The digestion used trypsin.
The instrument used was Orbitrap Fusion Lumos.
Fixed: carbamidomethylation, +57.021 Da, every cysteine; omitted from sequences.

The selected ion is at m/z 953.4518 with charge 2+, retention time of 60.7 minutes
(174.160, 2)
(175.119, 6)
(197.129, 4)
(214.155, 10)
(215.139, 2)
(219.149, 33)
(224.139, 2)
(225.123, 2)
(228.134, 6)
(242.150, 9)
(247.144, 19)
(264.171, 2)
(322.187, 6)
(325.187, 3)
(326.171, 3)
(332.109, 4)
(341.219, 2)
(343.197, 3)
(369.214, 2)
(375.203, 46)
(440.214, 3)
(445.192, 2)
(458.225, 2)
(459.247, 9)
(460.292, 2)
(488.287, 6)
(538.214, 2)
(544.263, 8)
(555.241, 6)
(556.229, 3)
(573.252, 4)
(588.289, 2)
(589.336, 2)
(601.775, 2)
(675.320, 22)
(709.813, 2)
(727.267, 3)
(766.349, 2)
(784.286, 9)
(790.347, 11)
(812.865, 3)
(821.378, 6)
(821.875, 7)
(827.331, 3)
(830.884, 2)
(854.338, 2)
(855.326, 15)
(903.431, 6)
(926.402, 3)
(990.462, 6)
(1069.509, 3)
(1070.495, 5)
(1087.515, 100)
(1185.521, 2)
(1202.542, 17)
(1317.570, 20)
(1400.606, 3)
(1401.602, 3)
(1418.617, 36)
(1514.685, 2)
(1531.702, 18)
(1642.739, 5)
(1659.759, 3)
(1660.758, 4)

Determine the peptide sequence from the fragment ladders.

The precursor is at m/z 953.4518, its charge is 2+, and its neutral mass is 1904.889 Da.

Beginning at water plus a proton (19.018), read the y ions from the C-terminus:
y1 175.119: +156.101 = R
y2 322.187: +147.068 = F
y3 459.247: +137.060 = H
y4 588.289: +129.042 = E
y5 675.320: +87.031 = S
y6 790.347: +115.027 = D
y7 903.431: +113.084 = L/I
y8 990.462: +87.031 = S
y9 1087.515: +97.053 = P
y10 1202.542: +115.027 = D
y11 1317.570: +115.028 = D
y12 1418.617: +101.047 = T
y13 1531.702: +113.085 = L/I
y14 1659.759: +128.057 = Q
Mass difference, last y ion to MH+: 246.14 = maybe F + V; order not shown

b ions, from the N-terminus, starting at a proton (1.007):
b2 247.144: +246.137 = maybe F + V; order not shown
b3 375.203: +128.059 = Q
b4 488.287: +113.084 = L/I
b5 589.336: +101.049 = T

The steps fix (246.137 Da)QLTDDPSLDSEHFR, where a mass stands for residues that they leave open. L stands for leucine or isoleucine, which have the same mass.

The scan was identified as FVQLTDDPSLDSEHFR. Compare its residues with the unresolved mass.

246.137: FV, 246.137 by calculation
The peptide's calculated mass is 1904.890 Da.

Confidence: 99%
What each peak is:
- 175.119: y1
- 322.187: y2
- 459.247: y3
- 588.289: y4
- 675.320: y5
- 790.347: y6
- 903.431: y7
- 990.462: y8
- 1087.515: y9
- 544.263: y9^2
- 1202.542: y10
- 601.775: y10^2
- 1317.570: y11
- 1418.617: y12
- 709.813: y12^2
- 1531.702: y13
- 766.349: y13^2
- 1659.759: y14
- 247.144: b2
- 375.203: b3
- 488.287: b4
- 589.336: b5
- 1069.509: y9-H2O
- 1070.495: y9-NH3
- 1185.521: y10-NH3
- 1400.606: y12-H2O
- 1401.602: y12-NH3
- 1514.685: y13-NH3
- 1642.739: y14-NH3
- 821.378: y14-H2O^2
- 821.875: y14-NH3^2
- 219.149: a2
- 460.292: a4
- 197.129: internal LT-H2O
- 214.155: internal QL-CO
- 215.139: internal LT
- 228.134: internal VQ
- 242.150: internal QL
- 325.187: internal QLT-H2O
- 332.109: internal TDD
- 341.219: internal VQL
- 343.197: internal QLT
- 445.192: internal LTDD
- 458.225: internal QLTD
- 1660.758: y14 13C